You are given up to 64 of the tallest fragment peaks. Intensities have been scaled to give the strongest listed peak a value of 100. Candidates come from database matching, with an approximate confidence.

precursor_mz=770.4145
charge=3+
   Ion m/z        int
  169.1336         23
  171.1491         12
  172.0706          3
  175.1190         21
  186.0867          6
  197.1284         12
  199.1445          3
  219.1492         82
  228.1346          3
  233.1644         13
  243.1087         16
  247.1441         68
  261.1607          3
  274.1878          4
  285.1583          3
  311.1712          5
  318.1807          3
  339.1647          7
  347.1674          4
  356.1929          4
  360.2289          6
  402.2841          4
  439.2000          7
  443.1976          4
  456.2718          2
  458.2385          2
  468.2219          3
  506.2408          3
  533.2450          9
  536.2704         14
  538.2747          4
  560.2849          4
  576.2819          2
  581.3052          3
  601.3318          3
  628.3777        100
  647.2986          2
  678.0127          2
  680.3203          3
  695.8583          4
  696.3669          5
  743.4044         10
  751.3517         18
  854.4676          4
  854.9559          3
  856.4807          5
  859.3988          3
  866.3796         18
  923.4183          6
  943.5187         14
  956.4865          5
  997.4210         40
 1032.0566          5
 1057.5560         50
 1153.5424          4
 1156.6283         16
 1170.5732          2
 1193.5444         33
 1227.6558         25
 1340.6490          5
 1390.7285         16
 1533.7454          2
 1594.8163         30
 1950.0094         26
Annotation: 175.1190 y1+ | 274.1878 y2+ | 402.2841 y3+ | 628.3777 y5+ | 743.4044 y6+ | 856.4807 y7+ | 943.5187 y8+ | 1057.5560 y9+ | 1156.6283 y10+ | 1227.6558 y11+ | 1390.7285 y12+ | 695.8583 y12++ | 1594.8163 y14+ | 854.4676 y15++ | 1950.0094 y18+ | 1032.0566 y19++ | 247.1441 b2+ | 360.2289 b3+ | 219.1492 a2+ | 172.0706 int(NG) | 228.1346 int(LN) | 233.1644 int(FL-CO) | 243.1087 int(NGA) | 261.1607 int(FL) | 285.1583 int(LNG) | 318.1807 int(LGF) | 356.1929 int(LNGA) | 439.2000 int(GFYA)
Suggested sequence: VFLNGALGFYAVNSLDPEKVR 0.99
PTMs: none | Molecular formula: C107H165N27O30 | Precursor error: +0.0 ppm | Share of listed intensity explained: 67% | Organism: Nitrososphaera viennensis | Neutral mass: 2308.222 Da

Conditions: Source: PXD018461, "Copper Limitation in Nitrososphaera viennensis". Sample organism: Nitrososphaera viennensis EN76. The sample: strain: EN76; material: cells; treatment: copper limitation (TETA chelator); time: 13 days; extract: TRIzol protein extract. Protease: trypsin. The measurements were made on Q Exactive Plus. Fragments with a clear isotope pattern were recalculated as singly charged ions.